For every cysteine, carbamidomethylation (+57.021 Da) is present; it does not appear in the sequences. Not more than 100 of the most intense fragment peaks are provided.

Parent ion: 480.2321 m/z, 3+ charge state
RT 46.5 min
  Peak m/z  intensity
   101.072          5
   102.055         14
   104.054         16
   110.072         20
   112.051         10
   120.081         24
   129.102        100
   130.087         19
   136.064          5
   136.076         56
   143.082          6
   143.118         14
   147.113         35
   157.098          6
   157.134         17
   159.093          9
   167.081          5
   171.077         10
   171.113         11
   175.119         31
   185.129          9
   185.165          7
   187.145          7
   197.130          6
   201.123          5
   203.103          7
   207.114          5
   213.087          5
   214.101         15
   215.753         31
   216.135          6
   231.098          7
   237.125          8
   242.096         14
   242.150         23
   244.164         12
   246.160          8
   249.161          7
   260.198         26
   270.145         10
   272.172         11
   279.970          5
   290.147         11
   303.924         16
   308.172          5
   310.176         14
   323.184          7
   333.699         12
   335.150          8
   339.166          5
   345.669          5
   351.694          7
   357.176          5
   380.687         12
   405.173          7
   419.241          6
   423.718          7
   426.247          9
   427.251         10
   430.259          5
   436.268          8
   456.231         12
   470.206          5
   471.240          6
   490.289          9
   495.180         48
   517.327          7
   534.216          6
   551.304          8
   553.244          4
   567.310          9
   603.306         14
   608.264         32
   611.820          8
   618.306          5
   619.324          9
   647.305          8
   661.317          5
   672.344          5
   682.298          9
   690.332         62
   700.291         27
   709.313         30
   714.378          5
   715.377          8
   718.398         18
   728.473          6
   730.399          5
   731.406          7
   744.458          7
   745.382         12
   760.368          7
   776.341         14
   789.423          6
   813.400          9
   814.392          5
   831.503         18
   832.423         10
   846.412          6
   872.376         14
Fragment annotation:
- 175.119: y1
- 335.150: y2
- 495.180: y3
- 608.264: y4
- 709.313: y5
- 872.376: y6
- 323.184: b3
- 436.268: b4
- 567.310: b5
- 419.241: b4-NH3
- 357.176: b6-NH3++
- 814.392: b7-NH3
- 308.172: internal-GHL
- 104.054: imm. M
- 110.072: imm. H
- 136.076: imm. Y
Sequence: KGHLMYTLCCR
Conf.: very strong
Lower-ranked matches: none in contention
Modified residues: only the fixed ones
Calculated mass: 1437.6679 Da
Mass error: +4.5 ppm
Matched intensity: 23%
Cleavages seen: 8 of 10
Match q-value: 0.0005
Precursor neutral mass: 1437.674 Da

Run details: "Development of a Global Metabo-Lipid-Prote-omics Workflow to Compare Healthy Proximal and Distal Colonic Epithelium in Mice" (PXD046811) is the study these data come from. The sample is from Mus musculus. Sample details: genotype: wild type; health: healthy. Digestion of the proteins employed trypsin. Fragmentation was carried out by HCD, with Q Exactive HF-X as the instrument.